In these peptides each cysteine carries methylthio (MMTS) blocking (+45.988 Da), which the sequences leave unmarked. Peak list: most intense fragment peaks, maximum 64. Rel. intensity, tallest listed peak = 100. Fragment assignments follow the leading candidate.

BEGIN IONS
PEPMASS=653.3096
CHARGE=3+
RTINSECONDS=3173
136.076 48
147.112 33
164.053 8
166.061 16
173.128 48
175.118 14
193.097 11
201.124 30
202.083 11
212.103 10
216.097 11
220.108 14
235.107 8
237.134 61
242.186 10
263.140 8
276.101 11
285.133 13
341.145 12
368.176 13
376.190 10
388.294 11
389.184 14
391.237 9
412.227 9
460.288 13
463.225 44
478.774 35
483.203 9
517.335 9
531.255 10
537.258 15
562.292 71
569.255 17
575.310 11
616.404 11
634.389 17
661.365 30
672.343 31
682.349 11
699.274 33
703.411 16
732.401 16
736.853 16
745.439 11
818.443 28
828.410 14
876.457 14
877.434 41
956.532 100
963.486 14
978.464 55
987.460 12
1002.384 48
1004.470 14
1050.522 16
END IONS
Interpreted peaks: 147.112 = y1, 388.294 = y3, 517.335 = y4, 616.404 = y5, 745.439 = y6, 956.532 = y8, 478.774 = y8++, 237.134 = b2, 368.176 = b3, 483.203 = b4, 699.274 = b6, 1002.384 = b9, 341.145 = int. PNE, 569.255 = int. PNEVE
Best match: VHMDSETSDPNEVEIKK
Estimated probability: 99%
Formula: C81H132N22O32S | Bond coverage: 10 of 16 | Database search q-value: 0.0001 | Source protein: Exosome complex exonuclease DIS3 (DIS3, Q08162) | Protein positions: 703-719 | Species: Saccharomyces cerevisiae

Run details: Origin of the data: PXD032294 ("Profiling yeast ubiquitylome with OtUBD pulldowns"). This sample is of Saccharomyces cerevisiae origin. Sample details: material: whole cell lysate, affinity pulldown eluate; medium: YPD; time: mid-exponential phase. Proteins were digested with trypsin. The measurements were made on Q Exactive.